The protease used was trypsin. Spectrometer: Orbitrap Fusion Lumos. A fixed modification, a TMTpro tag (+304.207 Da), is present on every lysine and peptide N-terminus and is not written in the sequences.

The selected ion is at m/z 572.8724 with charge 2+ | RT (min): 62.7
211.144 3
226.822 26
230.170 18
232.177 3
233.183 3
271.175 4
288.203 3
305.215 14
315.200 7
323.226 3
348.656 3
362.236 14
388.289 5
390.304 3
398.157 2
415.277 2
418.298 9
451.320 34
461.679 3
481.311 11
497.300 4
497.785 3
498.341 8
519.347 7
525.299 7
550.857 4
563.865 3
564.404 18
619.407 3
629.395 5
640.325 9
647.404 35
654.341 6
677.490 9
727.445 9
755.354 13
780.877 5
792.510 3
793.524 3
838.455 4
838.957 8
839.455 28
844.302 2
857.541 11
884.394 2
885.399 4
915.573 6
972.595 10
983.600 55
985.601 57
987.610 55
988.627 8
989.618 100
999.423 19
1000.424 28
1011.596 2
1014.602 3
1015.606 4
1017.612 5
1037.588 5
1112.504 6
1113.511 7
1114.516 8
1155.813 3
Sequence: LTQPLLR - probable
Modifications: only the fixed ones
Precursor mass error: +0.2 ppm
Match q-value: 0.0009
Order not fixed by the main ion series: P4-L5, L6-R7
Peak identities: 271.175 is y(2)-NH3 | 288.203 is y(2) | 305.215 is whole tag | 390.304 is a(1) | 418.298 is b(1) | 481.311 is y(4)-NH3 | 498.341 is y(4) | 519.347 is b(2) | 563.865 is precursor-H2O^2 | 619.407 is a(3) | 629.395 is b(3)-H2O | 647.404 is b(3) | 727.445 is y(6) | 857.541 is b(5)